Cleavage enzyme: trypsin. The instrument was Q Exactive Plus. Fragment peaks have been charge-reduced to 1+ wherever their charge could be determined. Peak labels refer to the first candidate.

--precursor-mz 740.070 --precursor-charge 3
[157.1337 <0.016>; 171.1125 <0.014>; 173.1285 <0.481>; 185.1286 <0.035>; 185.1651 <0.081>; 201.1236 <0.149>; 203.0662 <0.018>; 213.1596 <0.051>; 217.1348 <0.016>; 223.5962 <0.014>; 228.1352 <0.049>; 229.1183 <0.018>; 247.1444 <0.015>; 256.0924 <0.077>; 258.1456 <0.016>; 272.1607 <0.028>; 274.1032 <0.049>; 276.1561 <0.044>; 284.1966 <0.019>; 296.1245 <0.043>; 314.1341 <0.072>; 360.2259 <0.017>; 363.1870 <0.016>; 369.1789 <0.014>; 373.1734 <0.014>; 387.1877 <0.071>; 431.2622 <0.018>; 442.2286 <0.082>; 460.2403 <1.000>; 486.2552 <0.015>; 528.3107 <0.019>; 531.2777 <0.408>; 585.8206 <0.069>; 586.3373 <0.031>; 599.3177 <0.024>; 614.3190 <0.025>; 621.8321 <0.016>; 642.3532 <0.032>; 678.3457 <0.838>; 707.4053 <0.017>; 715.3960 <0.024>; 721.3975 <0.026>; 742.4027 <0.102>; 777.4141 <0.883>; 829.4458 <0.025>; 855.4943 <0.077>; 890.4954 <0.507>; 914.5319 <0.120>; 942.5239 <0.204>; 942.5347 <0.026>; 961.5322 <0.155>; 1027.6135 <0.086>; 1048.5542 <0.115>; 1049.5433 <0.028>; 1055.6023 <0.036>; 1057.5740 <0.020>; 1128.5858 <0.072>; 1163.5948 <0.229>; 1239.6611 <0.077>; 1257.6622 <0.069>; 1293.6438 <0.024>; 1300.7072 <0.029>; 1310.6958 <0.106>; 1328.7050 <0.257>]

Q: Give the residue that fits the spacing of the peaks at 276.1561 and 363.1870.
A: The gap comes to 87.0309. The residue that fits is serine (S), residue mass 87.0320.

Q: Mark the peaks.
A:
157.1337 int AI-CO
171.1125 int GL
173.1285 a2
185.1286 int AI
185.1651 int IV-CO
201.1236 b2
203.0662 int DS
213.1596 int IV
228.1352 int GGL
229.1183 int LD
247.1444 int VF
256.0924 int DSA-H2O
258.1456 y2-H2O
272.1607 int SAI
274.1032 int DSA
276.1561 y2
284.1966 int GLL
296.1245 int PSE-H2O
314.1341 int PSE
360.2259 int IVF
363.1870 y3
369.1789 int KEE-H2O
387.1877 int KEE
431.2622 int AIVF
442.2286 y4-H2O
460.2403 y4
528.3107 b10^2
531.2777 y5
585.8206 b11^2
678.3457 y6
715.3960 b6
721.3975 b14^2
777.4141 y7
829.4458 b8
890.4954 y8
914.5319 a9
942.5239 b9
961.5322 y9
1027.6135 a10
1048.5542 y10
1055.6023 b10
1057.5740 y20-NH3^2
1163.5948 y11
1239.6611 b12-H2O
1257.6622 b12
1300.7072 a13
1310.6958 b13-H2O
1328.7050 b13

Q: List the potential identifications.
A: SLKKEEGGLLDSAIVFAPSEK
Confidence in the match: almost certain, 99%

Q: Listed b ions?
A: b2, b6, b8, b9, b10, b11, b12, b13 and b14.

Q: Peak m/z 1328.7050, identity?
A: m/z: 1328.7050 | Ion: b13 | Description: the first 13 residues (SLKKEEGGLLDSA), charge 1+